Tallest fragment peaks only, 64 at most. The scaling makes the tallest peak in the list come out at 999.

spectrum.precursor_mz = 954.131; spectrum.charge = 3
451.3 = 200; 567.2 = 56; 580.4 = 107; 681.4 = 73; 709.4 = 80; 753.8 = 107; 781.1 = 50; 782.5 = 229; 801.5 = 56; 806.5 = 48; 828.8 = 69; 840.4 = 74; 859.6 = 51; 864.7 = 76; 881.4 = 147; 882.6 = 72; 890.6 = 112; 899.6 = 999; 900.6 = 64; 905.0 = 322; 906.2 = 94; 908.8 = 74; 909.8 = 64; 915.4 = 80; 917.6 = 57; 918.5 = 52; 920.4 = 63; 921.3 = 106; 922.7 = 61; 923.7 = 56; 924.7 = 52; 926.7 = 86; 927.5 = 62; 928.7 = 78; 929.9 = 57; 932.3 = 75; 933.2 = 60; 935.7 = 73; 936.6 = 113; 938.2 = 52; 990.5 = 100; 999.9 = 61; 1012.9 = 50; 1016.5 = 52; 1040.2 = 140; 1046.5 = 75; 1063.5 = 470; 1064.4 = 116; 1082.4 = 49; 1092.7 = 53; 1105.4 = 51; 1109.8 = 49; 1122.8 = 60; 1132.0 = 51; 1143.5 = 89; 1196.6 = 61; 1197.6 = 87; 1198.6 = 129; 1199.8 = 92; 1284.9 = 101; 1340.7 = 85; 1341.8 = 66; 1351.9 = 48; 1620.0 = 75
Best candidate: NAEFLTC[+57.0215]NIPTSNASNNMVTTEK[+304.2071]
Confidence: 0.90
Modifications: carbamidomethylation on C7 and a TMTpro tag on K23
Formula: C113[13C]7H195N31[15N]2O43S2
Theoretical neutral mass: 2859.3703 Da
Intensity explained: 45%
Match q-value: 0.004
Protein match: Double-stranded RNA-specific adenosine deaminase (ADAR, P55265)
Taxon: Homo sapiens
Fragment ions: y_14++ at 899.6, b_9 at 1063.5, y_4 at 782.5, y_1 at 451.3, y_5 at 881.4, b_19++ at 1040.2, b_9 iso1 at 1064.4, y_14-H2O++ at 890.6, y_2 at 580.4, b_18++ at 990.5, b_10-NH3 or y_18++ at 1143.5, b_9-NH3 at 1046.5, y_3 at 681.4, b_22-H2O++ at 1196.6, b_21-H2O++ at 1132.0

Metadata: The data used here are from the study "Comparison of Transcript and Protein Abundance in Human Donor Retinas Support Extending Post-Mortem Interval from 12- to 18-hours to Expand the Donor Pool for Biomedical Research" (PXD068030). The specimen is from Homo sapiens. Sample conditions: material: retina (macular punch inferior to fovea); mixed in multiplex: post-mortem interval 12 h and 18 h, 7 donors; fraction: high pH fraction 21% acetonitrile. Proteolytic enzyme: trypsin. MS instrument: Orbitrap Eclipse | fragmentation: CID. Fragment m/z values are accurate only to about 0.5.